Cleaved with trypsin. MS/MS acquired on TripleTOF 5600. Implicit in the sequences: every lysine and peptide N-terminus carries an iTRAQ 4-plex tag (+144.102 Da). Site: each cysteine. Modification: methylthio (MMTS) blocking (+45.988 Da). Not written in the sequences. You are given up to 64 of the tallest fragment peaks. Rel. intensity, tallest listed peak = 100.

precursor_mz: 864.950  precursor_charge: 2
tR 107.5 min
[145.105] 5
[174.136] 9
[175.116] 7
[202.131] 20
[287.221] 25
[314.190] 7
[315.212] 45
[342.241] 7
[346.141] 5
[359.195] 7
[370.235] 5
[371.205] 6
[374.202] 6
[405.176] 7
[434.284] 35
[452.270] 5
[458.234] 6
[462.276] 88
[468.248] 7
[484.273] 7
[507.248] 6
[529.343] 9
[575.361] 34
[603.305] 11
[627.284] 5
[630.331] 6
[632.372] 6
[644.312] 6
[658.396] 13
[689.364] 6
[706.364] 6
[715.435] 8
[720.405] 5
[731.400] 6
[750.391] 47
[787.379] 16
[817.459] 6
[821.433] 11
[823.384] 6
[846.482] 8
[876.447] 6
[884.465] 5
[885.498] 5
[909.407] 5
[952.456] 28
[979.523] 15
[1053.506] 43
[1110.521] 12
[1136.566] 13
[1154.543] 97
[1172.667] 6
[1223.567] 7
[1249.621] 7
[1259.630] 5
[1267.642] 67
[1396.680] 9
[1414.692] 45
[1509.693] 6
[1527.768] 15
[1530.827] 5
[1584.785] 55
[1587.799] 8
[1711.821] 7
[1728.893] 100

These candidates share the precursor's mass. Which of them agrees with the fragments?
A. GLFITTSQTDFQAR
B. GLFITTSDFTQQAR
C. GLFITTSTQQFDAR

GLFITTSDFTQQAR, candidate B. Ion types: b and y; matched: 11 for A, 13 for B and 11 for C.

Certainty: 99%
Assignments: y1 (175.116); y6 (750.391); y8 (952.456); y9 (1053.506); y10 (1154.543); y11 (1267.642); y12 (1414.692); y13 (1527.768); b1 (202.131); b2 (315.212); b3 (462.276); b4 (575.361); b8 (979.523); y11-H2O (1249.621); y12-H2O (1396.680); b5-H2O (658.396); b7-H2O (846.482); a1 (174.136); a2 (287.221); a3 (434.284); p (1728.893)